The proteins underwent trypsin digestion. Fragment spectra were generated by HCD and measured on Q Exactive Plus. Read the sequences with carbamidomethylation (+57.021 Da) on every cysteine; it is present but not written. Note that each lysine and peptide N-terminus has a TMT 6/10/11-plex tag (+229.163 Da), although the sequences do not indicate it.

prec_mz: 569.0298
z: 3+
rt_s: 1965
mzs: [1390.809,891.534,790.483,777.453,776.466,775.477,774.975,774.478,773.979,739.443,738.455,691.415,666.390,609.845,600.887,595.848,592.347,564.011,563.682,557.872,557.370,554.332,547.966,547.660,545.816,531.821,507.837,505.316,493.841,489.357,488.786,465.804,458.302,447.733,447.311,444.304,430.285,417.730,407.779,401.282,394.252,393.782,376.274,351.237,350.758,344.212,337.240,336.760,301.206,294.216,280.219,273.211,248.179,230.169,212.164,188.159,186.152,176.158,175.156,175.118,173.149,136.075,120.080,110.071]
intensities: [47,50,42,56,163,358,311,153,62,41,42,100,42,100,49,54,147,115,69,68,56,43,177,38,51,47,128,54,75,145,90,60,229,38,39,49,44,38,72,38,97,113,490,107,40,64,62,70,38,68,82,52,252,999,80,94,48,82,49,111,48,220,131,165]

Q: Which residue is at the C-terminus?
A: Residue: lysine (K).

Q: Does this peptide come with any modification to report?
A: Nope.

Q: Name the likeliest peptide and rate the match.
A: NKITVVSEK (high, 99%)

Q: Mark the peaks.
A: intact tag 230.169 | b1 344.212 | b2^2+ 351.237 | y1 376.274 | b3^2+ 407.779 | b4^2+ 458.302 | y2 505.316 | b5^2+ 507.837 | b6^2+ 557.370 | b6^2+ isotope 557.872 | y3 592.347 | b7^2+ 600.887 | y4 691.415 | y5 790.483 | y6 891.534